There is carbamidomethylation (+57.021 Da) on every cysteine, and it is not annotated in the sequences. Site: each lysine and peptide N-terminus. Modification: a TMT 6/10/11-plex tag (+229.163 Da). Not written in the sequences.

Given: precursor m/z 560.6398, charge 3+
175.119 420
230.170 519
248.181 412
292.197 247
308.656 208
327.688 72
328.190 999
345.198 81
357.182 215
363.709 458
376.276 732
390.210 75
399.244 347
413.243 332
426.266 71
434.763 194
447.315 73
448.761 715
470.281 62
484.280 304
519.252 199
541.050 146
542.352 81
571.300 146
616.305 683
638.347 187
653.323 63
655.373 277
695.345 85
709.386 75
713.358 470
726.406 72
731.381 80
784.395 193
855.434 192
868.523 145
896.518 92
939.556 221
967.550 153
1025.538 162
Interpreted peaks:
175.12,y1+ +R
519.25,y5+
616.31,y6+ +P
308.66,y6++
713.36,y7+ +P
357.18,y7++
784.40,y8+ +A
855.43,y9+ +A
1025.54,y11+ +AV
655.37,b4+
328.19,b4++
726.41,b5+ +A
363.71,b5++
413.24,b6++ +V
896.52,b7+ +A
448.76,b7++
967.55,b8+ +A
484.28,b8++
695.35,y7-H2O+
426.27,b2-NH3+
709.39,b5-NH3+
868.52,a7+
939.56,a8+
230.17,cleaved tag
Plausible peptides:
  RGPDAVAAPPGGTER | 99%
PTMs: only the fixed ones
Elemental formula: C68[13C]4H119N22[15N]O23
Share of listed intensity explained: 71%
Cleavages seen: 8 of 14

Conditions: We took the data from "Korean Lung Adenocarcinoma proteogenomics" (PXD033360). The sample is from Homo sapiens. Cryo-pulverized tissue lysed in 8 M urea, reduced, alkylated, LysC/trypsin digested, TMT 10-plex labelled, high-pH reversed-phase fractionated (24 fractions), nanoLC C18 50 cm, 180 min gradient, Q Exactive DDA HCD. Recorded for this sample: material: lung tissue; clinical group: never-smoker lung adenocarcinoma without EGFR or ALK alteration; extract: tryptic peptides, high-pH reversed-phase fraction, global proteome; fraction: 19. Protease: trypsin. Instrument: Q Exactive; fragmentation: HCD.